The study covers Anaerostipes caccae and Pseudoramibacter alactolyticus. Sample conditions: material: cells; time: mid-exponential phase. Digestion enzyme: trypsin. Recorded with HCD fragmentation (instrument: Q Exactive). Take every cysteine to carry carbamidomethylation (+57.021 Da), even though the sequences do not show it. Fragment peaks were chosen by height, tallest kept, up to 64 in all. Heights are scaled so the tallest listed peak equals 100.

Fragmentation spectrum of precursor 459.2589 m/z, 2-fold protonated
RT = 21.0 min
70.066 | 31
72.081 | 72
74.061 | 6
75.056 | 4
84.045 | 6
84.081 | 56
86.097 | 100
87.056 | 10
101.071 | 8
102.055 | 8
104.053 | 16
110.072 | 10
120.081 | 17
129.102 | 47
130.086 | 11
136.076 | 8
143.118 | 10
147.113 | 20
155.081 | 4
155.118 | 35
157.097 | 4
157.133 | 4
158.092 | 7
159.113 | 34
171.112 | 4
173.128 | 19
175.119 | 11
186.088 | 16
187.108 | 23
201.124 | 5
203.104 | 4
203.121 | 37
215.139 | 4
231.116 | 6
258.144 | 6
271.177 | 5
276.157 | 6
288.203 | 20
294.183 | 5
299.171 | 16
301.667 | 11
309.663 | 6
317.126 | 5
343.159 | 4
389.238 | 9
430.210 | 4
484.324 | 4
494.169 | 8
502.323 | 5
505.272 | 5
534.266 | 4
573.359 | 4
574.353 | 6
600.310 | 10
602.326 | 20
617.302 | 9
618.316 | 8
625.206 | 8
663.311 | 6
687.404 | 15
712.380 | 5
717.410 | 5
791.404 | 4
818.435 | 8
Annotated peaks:
| m/z | ion |
|---|---|
| 147.113 | y1 +K |
| 276.157 | y2 +E |
| 389.238 | y3 +I |
| 502.323 | y4 +I |
| 573.359 | y5 +A |
| 687.404 | y6 +N |
| 818.435 | y7 +M |
| 231.116 | b2 +VM |
| 129.102 | y1-H2O |
| 130.086 | y1-NH3 |
| 258.144 | y2-H2O |
| 203.121 | a2 |
| 299.171 | internal-NAI |
| 317.126 | internal-MNA |
| 430.210 | internal-MNAI |
| 72.081 | V immonium |
| 84.045 | E-H2O immonium |
| 84.081 | K-NH3 immonium |
| 86.097 | L/I immonium |
| 87.056 | N immonium |
| 102.055 | E immonium |
| 104.053 | M immonium |
Candidates, best first:
  VMNAIIEK, almost certain
Mods: none; Formula: C40H72N10O12S; Monoisotopic mass: 916.5052 Da; Backbone bonds with an ion: 7 of 7; Residues whose order the peaks leave open: none